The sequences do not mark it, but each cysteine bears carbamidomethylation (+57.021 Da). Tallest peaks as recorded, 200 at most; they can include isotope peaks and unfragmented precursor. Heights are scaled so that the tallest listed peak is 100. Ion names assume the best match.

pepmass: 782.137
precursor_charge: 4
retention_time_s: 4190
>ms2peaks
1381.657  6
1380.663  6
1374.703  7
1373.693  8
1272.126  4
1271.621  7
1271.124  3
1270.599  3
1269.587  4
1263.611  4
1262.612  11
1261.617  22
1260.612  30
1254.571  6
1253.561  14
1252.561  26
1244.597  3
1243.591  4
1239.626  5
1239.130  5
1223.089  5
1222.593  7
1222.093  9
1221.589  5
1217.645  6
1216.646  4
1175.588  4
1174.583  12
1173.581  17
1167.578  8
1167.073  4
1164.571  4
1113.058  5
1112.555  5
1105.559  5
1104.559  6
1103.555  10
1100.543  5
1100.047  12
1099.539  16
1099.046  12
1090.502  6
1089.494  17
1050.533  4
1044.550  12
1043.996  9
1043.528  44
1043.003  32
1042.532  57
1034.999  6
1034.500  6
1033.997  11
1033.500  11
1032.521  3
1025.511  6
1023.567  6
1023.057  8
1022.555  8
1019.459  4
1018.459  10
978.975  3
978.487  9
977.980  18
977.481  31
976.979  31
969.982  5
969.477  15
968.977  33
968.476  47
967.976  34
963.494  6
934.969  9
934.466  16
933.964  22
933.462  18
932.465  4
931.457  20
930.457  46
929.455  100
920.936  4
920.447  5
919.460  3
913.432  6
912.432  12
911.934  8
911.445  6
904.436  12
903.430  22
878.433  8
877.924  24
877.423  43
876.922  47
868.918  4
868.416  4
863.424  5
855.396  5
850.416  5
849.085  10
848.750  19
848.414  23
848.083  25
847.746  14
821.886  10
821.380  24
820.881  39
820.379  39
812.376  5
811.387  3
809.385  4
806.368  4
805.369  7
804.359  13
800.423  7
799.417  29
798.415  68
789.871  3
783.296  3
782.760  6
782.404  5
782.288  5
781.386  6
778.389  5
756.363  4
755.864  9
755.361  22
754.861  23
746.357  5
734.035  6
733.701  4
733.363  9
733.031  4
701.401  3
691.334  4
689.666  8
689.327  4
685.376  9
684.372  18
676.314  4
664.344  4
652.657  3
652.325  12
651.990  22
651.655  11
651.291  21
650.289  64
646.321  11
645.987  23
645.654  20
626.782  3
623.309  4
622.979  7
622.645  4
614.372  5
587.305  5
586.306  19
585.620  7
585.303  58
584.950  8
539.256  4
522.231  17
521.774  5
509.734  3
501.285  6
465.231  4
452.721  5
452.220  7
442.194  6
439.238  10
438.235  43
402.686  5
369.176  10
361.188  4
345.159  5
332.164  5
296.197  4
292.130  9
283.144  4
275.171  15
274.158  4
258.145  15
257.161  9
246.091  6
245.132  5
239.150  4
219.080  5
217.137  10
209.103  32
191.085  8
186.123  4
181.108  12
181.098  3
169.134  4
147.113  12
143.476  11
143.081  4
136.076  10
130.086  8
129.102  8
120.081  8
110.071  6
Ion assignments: 147.113: y1 +K; 275.171: y2 +Q; 438.235: y3 +Y; 585.303: y4 +F; 684.372: y5 +V; 798.415: y6 +N; 929.455: y7 +M; 465.231: y7^2; 1042.532: y8 +L; 521.774: y8^2; 1173.581: y9 +M; 1260.612: y10 +S; 1373.693: y11 +I; 209.103: b2 +HA; 522.231: b5 +PTD; 650.289: b6 +Q; 804.359: b8 +PG; 402.686: b8^2; 903.430: b9 +V; 452.220: b9^2; 1018.459: b10 +D; 509.734: b10^2; 1089.494: b11 +A; 1252.561: b12 +Y; 626.782: b12^2; 1380.663: b13 +K; 754.861: b14^2 +Q; 820.379: b15^2 +M; 876.922: b16^2 +L; 584.950: b16^3; 933.462: b17^2 +I; 622.645: b17^3; 976.979: b18^2 +S; 651.655: b18^3; 1099.046: b20^2 +ML; 733.031: b20^3; 1164.571: b21^2 +M; 1221.589: b22^2 +N; 1271.124: b23^2 +V; 847.746: b23^3; 129.102: y1-H2O; 130.086: y1-NH3; 257.161: y2-H2O; 258.145: y2-NH3; 912.432: y7-NH3; 1025.511: y8-NH3; 1243.591: y10-NH3; 868.416: b16-NH3^2; 967.976: b18-H2O^2; 968.476: b18-NH3^2; 1033.500: b19-H2O^2; 181.108: a2; 191.085: int SM-CO; 217.137: int ML-CO; 219.080: int SM; 245.132: int ML; 246.091: int MN; 292.130: int YQ; 332.164: int ISM; 345.159: int MNV; 361.188: int NVF; 369.176: int PGVD; 442.194: int PTDQ; 501.285: int KQML; 110.071: imm H; 120.081: imm F; 136.076: imm Y; 439.238: y3 M+1; 452.721: b9^2 M+1; 586.306: y4 M+1; 587.305: y4 M+2; 622.979: b17^3 M+1; 623.309: b17^3 M+2; 651.291: b6 M+1; 651.990: b18^3 M+1; 652.325: b18^3 M+2; 652.657: b18^3 M+3; 685.376: y5 M+1; 733.363: b20^3 M+1; 733.701: b20^3 M+2; 734.035: b20^3 M+3; 755.361: b14^2 M+1; 755.864: b14^2 M+2; 756.363: b14^2 M+3; 799.417: y6 M+1; 800.423: y6 M+2; 805.369: b8 M+1; 806.368: b8 M+2; 820.881: b15^2 M+1; 821.380: b15^2 M+2; 821.886: b15^2 M+3; 848.083: b23^3 M+1; 848.414: b23^3 M+2; 848.750: b23^3 M+3; 868.918: b16-NH3^2 M+1; 877.423: b16^2 M+1; 877.924: b16^2 M+2; 878.433: b16^2 M+3; 904.436: b9 M+1; 913.432: y7-NH3 M+1; 930.457: y7 M+1; 931.457: y7 M+2; 932.465: y7 M+3; 933.964: b17^2 M+1; 934.466: b17^2 M+2; 934.969: b17^2 M+3; 968.977: b18-NH3^2 M+1; 969.477: b18-NH3^2 M+2; 969.982: b18-NH3^2 M+3; 977.481: b18^2 M+1; 977.980: b18^2 M+2; 978.487: b18^2 M+3; 1019.459: b10 M+1; 1033.997: b19-H2O^2 M+1; 1034.500: b19-H2O^2 M+2; 1034.999: b19-H2O^2 M+3; 1043.528: y8 M+1; 1090.502: b11 M+1; 1099.539: b20^2 M+1; 1100.047: b20^2 M+2; 1100.543: b20^2 M+3; 1174.583: y9 M+1; 1175.588: y9 M+2; 1222.093: b22^2 M+1; 1222.593: b22^2 M+2; 1223.089: b22^2 M+3; 1244.597: y10-NH3 M+1; 1253.561: b12 M+1; 1254.571: b12 M+2; 1261.617: y10 M+1; 1262.612: y10 M+2; 1263.611: y10 M+3; 1271.621: b23^2 M+1; 1272.126: b23^2 M+2; 1374.703: y11 M+1; 1381.657: b13 M+1
Assignment: HAPTDQPGVDAYKQMLISMLMNVFYQK [0.99]
Calculated monoisotopic mass: 3124.5184 Da
Taxon: Caenorhabditis elegans
Measured neutral mass: 3124.519 Da

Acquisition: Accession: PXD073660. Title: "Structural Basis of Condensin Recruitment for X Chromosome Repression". The material is from Caenorhabditis elegans. Recorded for this sample: treatment: BS3 cross-linking; dose: 0.5 mM BS3; extract: in-gel trypsin digest of cross-linked bands. Protease: trypsin. Mass spectrometer used: Orbitrap Ascend.